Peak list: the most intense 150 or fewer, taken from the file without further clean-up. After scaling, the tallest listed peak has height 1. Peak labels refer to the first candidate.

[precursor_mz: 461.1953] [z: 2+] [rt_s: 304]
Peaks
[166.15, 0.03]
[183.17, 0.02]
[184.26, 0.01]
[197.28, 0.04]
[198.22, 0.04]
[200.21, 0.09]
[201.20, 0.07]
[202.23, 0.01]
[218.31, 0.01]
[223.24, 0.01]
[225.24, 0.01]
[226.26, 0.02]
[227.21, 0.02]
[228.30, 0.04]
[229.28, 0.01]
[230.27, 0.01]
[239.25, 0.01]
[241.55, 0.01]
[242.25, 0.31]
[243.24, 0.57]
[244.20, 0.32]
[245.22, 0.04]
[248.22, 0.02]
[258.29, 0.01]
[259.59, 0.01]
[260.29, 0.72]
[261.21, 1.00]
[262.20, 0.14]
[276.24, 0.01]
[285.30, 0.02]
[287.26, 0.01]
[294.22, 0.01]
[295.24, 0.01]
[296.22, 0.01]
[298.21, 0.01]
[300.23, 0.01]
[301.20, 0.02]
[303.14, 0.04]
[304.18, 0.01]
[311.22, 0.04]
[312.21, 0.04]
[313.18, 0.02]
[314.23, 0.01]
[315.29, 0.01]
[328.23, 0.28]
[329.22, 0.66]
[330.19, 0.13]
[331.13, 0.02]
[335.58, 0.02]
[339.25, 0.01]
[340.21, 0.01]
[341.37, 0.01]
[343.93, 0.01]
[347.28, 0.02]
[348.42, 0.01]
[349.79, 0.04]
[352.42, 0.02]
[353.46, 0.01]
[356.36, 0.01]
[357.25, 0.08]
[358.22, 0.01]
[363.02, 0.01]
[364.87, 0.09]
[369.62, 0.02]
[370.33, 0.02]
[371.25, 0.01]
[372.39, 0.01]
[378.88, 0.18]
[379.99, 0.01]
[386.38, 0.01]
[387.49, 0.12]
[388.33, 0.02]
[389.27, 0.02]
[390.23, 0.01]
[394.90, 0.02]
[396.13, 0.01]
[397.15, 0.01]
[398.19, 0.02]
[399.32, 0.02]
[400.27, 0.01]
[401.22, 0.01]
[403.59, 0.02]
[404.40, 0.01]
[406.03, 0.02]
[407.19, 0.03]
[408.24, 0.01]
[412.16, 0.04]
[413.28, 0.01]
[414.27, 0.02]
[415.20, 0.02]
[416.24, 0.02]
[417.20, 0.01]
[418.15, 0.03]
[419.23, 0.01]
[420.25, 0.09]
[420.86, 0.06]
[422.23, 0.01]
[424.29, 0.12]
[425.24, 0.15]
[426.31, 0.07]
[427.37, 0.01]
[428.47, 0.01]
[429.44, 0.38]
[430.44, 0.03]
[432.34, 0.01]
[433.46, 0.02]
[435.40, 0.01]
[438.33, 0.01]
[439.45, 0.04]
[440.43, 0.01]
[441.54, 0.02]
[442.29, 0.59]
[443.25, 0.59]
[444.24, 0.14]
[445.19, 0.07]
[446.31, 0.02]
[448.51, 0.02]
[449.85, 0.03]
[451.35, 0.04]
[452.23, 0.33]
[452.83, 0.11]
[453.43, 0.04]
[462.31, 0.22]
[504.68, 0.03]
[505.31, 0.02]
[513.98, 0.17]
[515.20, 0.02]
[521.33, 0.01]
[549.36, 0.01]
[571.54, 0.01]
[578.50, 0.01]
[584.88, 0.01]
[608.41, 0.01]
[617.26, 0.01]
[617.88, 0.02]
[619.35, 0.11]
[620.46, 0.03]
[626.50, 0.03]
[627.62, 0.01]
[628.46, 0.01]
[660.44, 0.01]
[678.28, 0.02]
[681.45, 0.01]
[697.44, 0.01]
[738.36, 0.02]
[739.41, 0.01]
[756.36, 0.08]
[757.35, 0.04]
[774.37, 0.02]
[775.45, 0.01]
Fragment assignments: prec-H2O^2 (452.23) | b6^2 (378.88) | b5 (619.35) | b6 (756.36) | y2 (303.14) | b6 M+1 (757.35) | y1 (166.15) | b5 M+1 (620.46) | y3 (418.15) | b3 (407.19) | b6-H2O (738.36) | b3 M+1 (408.24) | b6-H2O M+1 (739.41)
ID: SRYPDHM[Oxidation], probability 0.99
Modified residues: oxidation on M7
Elemental formula: C38H56N12O13S
Mass error: -5.4 ppm
Share of listed intensity explained: 9%
Backbone bonds with an ion: 4 of 6
Protein: Green fluorescent protein (GFP, P42212)
Location: 72-78
Species: Aequorea victoria
Cleavage: one end was not made by the enzyme
Stretches of unproven order: S1-Y3

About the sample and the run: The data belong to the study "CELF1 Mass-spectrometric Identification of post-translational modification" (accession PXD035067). Derived from Homo sapiens. Protease for the digest: chymotrypsin. MS2 spectra: CID, acquired on Orbitrap Fusion Lumos. Expect fragment mass errors of up to 0.5 m/z.